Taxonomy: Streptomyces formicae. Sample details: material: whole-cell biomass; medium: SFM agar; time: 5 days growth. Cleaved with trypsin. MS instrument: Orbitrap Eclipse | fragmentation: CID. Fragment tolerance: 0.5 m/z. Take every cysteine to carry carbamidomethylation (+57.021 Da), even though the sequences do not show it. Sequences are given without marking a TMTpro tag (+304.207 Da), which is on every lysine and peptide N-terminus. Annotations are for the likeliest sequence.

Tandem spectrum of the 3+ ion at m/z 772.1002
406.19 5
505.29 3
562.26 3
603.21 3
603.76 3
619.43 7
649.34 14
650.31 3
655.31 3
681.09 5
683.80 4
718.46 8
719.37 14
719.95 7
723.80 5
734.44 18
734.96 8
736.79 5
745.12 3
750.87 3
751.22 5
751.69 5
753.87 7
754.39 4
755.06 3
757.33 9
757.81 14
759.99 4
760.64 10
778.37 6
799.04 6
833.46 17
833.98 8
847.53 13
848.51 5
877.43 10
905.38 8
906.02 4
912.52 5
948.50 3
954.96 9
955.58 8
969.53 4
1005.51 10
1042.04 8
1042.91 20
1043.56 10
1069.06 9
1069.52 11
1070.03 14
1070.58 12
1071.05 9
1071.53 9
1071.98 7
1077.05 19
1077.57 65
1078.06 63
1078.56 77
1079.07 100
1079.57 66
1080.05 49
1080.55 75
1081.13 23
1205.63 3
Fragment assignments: 406.19 (b1); 505.29 (b2); 562.26 (y5); 619.43 (b3); 649.34 (y6); 650.31 (y6+i); 655.31 (y9^2); 683.80 (y10^2); 718.46 (b4); 719.37 (b8^2); 734.44 (y11^2); 778.37 (y7); 799.04 (y12^2); 833.46 (b10^2); 847.53 (b5); 877.43 (y8); 912.52 (b12^2); 948.50 (b6); 954.96 (y15^2); 969.53 (b13^2); 1005.51 (b7); 1070.58 (b15^2)
Peptide matches:
#1 TVNVETGKVESANTTR: very high
Mods: only the fixed ones; Calculated mass: 2313.2785 Da; Backbone bonds with an ion: 14 of 15; Taxon: Streptomyces formicae